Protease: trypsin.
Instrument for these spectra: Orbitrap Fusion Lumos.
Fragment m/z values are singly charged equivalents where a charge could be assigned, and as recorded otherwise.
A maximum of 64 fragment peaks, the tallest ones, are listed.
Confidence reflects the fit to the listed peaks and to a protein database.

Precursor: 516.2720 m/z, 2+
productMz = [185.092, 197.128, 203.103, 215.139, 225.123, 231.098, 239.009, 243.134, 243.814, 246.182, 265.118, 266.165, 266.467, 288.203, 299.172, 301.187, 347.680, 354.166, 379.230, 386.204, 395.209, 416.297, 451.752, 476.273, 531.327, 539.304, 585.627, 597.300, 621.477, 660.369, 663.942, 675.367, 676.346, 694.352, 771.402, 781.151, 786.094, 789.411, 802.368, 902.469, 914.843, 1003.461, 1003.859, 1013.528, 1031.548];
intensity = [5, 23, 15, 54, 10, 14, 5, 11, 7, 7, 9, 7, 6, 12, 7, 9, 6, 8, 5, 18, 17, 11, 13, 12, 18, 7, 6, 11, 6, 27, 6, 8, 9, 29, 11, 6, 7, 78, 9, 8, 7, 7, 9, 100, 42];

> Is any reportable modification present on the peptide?
No, none to report.

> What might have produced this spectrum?
EIEEDKIR, 0.99

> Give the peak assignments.
288.203 y(2), 416.297 y(3), 531.327 y(4), 266.165 y(4)++, 660.369 y(5), 789.411 y(6), 395.209 y(6)++, 451.752 y(7)++, 243.134 b(2), 771.402 y(6)-H2O, 386.204 y(6)-H2O++, 225.123 b(2)-H2O, 354.166 b(3)-H2O, 215.139 a(2), 1031.548 parent